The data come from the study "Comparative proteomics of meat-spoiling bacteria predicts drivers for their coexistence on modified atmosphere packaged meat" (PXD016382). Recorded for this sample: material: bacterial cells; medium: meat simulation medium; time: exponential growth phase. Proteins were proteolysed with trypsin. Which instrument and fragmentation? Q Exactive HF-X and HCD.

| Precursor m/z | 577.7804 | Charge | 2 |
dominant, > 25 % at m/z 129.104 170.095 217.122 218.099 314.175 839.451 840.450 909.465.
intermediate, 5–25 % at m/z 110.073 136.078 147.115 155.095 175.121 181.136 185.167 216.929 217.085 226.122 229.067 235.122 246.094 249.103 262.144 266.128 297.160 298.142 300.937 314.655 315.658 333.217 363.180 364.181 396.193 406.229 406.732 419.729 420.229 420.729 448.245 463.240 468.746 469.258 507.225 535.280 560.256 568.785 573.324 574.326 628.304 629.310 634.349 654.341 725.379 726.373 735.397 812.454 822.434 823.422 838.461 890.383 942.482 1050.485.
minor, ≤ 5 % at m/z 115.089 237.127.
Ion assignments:
147.115: y1
333.217: y3
448.245: y4
535.280: y5
634.349: y6
735.397: y7
822.434: y8
909.465: y9
246.094: b2
129.104: y1-H2O
229.067: b2-NH3
218.099: a2
Best match: NMSSTVSN[Deamidated]SVK
Assignment confidence: 98%
PTMs: deamidation on N8
Formula: C45H79N13O20S
Theoretical neutral mass: 1153.5285 Da
Error: +15.4 ppm
Share of listed intensity explained: 23%
From protein: DUF948 domain-containing protein (BTBSAS_200006, A0A1D2JX49)
Residues: 99-109
Organism: Brochothrix thermosphacta
Neutral mass: 1153.546 Da
Residues whose order the peaks leave open: N1-M2, S9-V10